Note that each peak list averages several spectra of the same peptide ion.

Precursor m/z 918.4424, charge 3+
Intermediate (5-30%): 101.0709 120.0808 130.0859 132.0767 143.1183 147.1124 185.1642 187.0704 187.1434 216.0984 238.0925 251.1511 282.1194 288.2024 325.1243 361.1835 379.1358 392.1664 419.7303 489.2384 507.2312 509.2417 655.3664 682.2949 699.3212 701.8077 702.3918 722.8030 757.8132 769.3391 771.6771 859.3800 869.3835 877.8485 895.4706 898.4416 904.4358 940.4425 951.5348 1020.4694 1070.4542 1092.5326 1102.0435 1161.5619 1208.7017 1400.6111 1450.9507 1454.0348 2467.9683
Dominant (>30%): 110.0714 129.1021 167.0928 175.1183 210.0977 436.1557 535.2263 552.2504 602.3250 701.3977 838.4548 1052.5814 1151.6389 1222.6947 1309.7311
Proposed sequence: (+100.02)-HSQVFSTAEDNQSAVTIHVLQGER
Confidence: very high, 99%
Molecular formula: C116H181N35O43
Matched intensity: 68%
Cleavages seen: 14 of 23
Protein: Chaperone protein DnaK (dnaK, P0A6Y8)
Location: 422-445
Organism: Escherichia coli
Ions assigned:
- 101.07: imm(Q)
- 110.07: imm(H)
- 120.08: imm(F)
- 175.12: y1
- 187.07: int(GE)
- 216.10: int(SQ)
- 251.15: int(IH)
- 361.18: y3
- 419.73: y7²⁺
- 436.16: b3-NH3
- 489.24: y4
- 535.23: b4-NH3
- 552.25: b4
- 602.33: y5
- 655.37: y12²⁺
- 682.29: b5-NH3
- 699.32: b5
- 701.40: y6
- 702.39: y6 M+1
- 722.80: b12²⁺
- 757.81: b13-NH3²⁺
- 838.45: y7
- 869.38: b7-H2O
- 898.44: y16²⁺
- 951.53: y8
- 1052.58: y9
- 1070.45: b9-NH3
- 1092.53: y20-H2O²⁺
- 1151.64: y10
- 1222.69: y11
- 1309.73: y12

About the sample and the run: The specimen is from Escherichia coli. The data were collected using HCD fragmentation.